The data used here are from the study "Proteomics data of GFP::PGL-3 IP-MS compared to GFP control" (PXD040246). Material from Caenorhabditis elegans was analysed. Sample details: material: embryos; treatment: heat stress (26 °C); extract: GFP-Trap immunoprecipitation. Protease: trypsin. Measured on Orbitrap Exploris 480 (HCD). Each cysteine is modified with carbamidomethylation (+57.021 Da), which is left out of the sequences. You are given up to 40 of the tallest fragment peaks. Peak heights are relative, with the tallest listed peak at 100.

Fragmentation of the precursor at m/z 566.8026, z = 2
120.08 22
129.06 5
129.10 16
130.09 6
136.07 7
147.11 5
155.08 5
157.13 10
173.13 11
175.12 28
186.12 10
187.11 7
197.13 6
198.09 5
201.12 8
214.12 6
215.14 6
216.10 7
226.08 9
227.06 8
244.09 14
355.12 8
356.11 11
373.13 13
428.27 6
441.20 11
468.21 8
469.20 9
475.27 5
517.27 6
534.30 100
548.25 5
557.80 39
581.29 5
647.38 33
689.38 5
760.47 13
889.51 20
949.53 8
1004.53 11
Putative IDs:
  QDEIIPVYR 99%
Modifications: none
Elemental formula: C51H81N13O16
Bonds covered: 6 of 8
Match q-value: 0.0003
Observed mass: 1131.591 Da
Stretches of unproven order: P6-Y8
Annotation:
120.08 22 ?
129.06 5 ?
129.10 16 ?
130.09 6 ?
136.07 7 immonium Y
147.11 5 ?
155.08 5 ?
157.13 10 ?
173.13 11 ?
175.12 28 y1
186.12 10 ?
187.11 7 ?
197.13 6 int(PV)
198.09 5 ?
201.12 8 ?
214.12 6 ?
215.14 6 ?
216.10 7 a2
226.08 9 b2-H2O
227.06 8 b2-NH3
244.09 14 b2
355.12 8 b3-H2O
356.11 11 b3-NH3
373.13 13 b3
428.27 6 ?
441.20 11 ?
468.21 8 b4-H2O
469.20 9 b4-NH3
475.27 5 ?
517.27 6 ?
534.30 100 y4
548.25 5 ?
557.80 39 prec-H2O++
581.29 5 b5-H2O
647.38 33 y5
689.38 5 ?
760.47 13 y6
889.51 20 y7
949.53 8 ?
1004.53 11 y8